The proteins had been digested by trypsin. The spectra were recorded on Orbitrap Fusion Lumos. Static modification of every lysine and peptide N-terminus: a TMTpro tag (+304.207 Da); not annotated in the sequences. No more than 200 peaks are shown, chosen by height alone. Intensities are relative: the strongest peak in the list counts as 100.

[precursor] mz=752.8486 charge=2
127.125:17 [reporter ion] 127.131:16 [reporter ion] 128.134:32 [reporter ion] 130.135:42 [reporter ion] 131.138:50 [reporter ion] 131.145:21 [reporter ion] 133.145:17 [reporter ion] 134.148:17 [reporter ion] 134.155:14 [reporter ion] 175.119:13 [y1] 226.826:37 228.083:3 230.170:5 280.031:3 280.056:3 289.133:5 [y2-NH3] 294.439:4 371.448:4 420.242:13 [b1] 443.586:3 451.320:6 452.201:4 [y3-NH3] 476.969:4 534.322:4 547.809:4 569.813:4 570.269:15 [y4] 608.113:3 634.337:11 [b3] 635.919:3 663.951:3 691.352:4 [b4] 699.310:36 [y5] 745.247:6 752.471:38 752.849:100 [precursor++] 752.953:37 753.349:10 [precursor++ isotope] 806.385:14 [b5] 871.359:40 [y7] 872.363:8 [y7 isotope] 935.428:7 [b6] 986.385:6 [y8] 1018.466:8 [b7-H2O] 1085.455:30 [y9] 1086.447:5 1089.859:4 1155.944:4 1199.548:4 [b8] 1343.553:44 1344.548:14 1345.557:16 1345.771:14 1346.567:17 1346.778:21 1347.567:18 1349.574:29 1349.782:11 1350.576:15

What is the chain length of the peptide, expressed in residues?
The peptide is 10 residues long.

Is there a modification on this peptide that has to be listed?
Yes. Modification entry: deamidation on Q6.

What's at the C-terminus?
Arginine (R)

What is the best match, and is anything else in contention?
DVDGDQ[Deamidated]TYMR (0.99)

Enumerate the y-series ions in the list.
y1, y4, y5, y7, y8 and y9.